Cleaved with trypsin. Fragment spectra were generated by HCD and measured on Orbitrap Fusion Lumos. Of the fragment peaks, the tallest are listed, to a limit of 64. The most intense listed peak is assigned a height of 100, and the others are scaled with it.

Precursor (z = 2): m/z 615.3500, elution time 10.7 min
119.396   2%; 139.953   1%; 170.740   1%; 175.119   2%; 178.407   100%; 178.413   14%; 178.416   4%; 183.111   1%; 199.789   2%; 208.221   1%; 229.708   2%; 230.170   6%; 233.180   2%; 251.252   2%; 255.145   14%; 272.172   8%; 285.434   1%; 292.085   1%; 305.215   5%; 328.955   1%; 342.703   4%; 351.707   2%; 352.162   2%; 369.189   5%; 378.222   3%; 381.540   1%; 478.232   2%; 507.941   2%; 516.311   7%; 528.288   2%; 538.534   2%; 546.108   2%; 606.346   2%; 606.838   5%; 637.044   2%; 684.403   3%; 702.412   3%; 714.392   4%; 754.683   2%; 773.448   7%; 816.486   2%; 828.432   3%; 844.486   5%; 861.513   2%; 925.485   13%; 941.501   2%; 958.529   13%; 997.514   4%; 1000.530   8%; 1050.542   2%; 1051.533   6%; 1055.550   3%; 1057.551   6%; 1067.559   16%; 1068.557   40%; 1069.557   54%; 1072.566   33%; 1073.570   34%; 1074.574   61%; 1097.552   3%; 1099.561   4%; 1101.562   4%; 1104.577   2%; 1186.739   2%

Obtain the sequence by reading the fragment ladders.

The 2+ precursor at m/z 615.3500 corresponds to a neutral mass of 1228.685 Da.

Take water plus a proton (19.018) as the start and read the y series from the C-terminus:
y1 175.119: +156.101 = R
y2 272.172: +97.053 = P
y ion 528.288: +256.116 = a gap consistent with Q + Q
y ion 714.392: +186.104 = a gap consistent with S + V
y ion 828.432: +114.040 = N
Delta (MH+ - last y): 401.26 = P with the terminal +304.21

The b series is read from the N-terminus and starts from a proton (1.007):
b2 516.311: +515.304 = a gap consistent with N + P, after taking off the terminal +304.21
b4 702.412: +186.101 = a gap consistent with S + V
b5 773.448: +71.036 = A
b6 844.486: +71.038 = A
b7 958.529: +114.043 = N
Whole peptide (MH+, less water) minus the last b ion: 253.15 = a gap consistent with P + R

Partial sequence: [TMTpro]-PN[186.101 Da]AANPR.

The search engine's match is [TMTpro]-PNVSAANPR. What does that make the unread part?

VS accounts for the 186.101 gap (calc. 186.100).
Total: 1228.685 Da calculated, 1228.685 Da from the precursor.

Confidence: 99%
Peak annotations:
- 175.119: y1
- 272.172: y2
- 528.288: y5
- 714.392: y7
- 828.432: y8
- 516.311: b2
- 702.412: b4
- 773.448: b5
- 844.486: b6
- 958.529: b7
- 255.145: y2-NH3
- 369.189: y3-NH3
- 684.403: b4-H2O
- 941.501: b7-NH3
- 816.486: a6
- 606.346: parent-H2O 2+
- 606.838: parent-NH3 2+
- 305.215: whole tag